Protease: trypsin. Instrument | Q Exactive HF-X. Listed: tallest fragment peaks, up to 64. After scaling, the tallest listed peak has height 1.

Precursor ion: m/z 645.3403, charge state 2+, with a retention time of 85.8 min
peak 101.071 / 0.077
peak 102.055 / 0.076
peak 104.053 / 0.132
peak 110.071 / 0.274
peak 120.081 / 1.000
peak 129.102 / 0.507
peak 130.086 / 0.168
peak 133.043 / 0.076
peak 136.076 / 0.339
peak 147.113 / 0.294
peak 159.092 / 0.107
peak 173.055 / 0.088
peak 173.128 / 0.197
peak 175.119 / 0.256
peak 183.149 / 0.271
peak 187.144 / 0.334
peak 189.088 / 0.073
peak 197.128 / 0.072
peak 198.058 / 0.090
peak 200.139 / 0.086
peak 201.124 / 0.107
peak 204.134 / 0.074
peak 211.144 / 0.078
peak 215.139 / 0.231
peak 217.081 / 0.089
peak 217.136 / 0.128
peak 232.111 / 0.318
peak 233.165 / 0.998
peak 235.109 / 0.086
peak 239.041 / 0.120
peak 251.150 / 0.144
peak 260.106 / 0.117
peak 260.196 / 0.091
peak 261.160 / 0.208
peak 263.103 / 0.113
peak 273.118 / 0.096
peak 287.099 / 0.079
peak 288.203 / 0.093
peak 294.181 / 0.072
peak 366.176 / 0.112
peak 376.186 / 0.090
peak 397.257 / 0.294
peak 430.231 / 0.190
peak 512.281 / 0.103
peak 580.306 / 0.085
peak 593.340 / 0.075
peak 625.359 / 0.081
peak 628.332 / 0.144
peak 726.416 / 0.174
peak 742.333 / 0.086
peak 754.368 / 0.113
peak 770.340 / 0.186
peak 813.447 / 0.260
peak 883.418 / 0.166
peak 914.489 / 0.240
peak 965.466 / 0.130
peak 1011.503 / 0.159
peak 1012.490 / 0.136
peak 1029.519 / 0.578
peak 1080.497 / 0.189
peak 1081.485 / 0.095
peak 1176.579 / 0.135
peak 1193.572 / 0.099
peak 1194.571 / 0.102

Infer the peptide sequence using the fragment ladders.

Precursor at m/z 645.3403 and 2+, hence neutral mass 1288.666 Da.

The y ladder begins at 19.018 (water plus a proton) and is read from the C-terminus:
y1 147.113: +128.095 = K
y2 260.196: +113.083 = L/I
y3 397.257: +137.061 = H
y4 512.281: +115.024 = D
y5 625.359: +113.078 = L/I
y6 726.416: +101.057 = T
y7 813.447: +87.031 = S
y8 914.489: +101.042 = T
y9 1029.519: +115.030 = D
y10 1176.579: +147.060 = F
Whole peptide (MH+) minus the last y ion: 113.09 = L/I

b series, read from the N-terminus, starting from a proton (1.007):
b2 261.160: +260.153 = maybe F + L/I; order not shown
b3 376.186: +115.026 = D

For the matched peptide, LFDTSTLDHLK, the calculated mass is 1288.666 Da. These steps cannot tell L from I.

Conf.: 99%
Labelled peaks:
mz,ion
110.071,immonium H
120.081,immonium F
129.102,y1-H2O
130.086,y1-NH3
147.113,y1
187.144,TL-CO internal
189.088,TS internal
197.128,TL-H2O internal
215.139,TL internal
217.081,DT internal
233.165,a2
235.109,FD-CO internal
251.150,HL internal
260.196,y2
261.160,b2
263.103,FD internal
366.176,LDH internal
376.186,b3
397.257,y3
512.281,y4
625.359,y5
726.416,y6
813.447,y7
914.489,y8
1011.503,y9-H2O
1012.490,b9-H2O
1029.519,y9
1176.579,y10